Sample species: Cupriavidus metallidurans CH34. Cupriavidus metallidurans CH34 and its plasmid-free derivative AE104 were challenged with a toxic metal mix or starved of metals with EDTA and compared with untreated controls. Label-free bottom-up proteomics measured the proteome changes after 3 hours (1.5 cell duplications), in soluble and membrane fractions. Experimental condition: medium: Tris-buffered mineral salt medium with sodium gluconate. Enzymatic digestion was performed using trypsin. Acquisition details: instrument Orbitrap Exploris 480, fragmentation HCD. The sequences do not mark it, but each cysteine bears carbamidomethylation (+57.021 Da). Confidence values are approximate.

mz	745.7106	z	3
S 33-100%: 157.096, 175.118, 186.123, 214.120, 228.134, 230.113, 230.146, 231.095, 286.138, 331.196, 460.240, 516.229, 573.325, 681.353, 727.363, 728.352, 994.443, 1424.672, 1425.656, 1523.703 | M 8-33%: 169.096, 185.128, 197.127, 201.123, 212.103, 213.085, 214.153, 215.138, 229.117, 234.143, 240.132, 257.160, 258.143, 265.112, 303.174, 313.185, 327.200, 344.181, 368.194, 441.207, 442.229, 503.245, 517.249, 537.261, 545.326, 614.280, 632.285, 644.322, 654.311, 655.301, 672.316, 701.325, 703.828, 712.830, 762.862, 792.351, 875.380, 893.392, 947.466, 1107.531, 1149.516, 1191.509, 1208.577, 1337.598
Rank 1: GVTQINVVSETITTHEYESK
Assignment confidence: 0.99
PTMs: none | Chemical formula: C96H155N25O36 | Matched intensity: 33% | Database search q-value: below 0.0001 | Protein match: ABC-type sugar transporter, periplasmic component, probable sugar binding (Rmet_2229, Q1LL68) | Protein's organism: Cupriavidus metallidurans | Precursor neutral mass: 2234.110 Da | Order not fixed by the main ion series: G1-V2, Q4-V7, E16-E18, S19-K20
Marked peaks:
- 1424.67: y12
- 230.15: a3
- 994.44: y8
- 1523.70: y13
- 157.10: b2
- 327.20: internal INV
- 234.14: y2
- 258.14: b3
- 313.19: internal NVV
- 893.39: y7
- 344.18: internal ETI
- 1208.58: y10
- 712.83: y12++
- 792.35: y6
- 368.19: b4-H2O
- 1107.53: y9
- 240.13: b3-H2O
- 655.30: y5
- 1337.60: y11
- 875.38: y7-H2O
- 703.83: y12-H2O++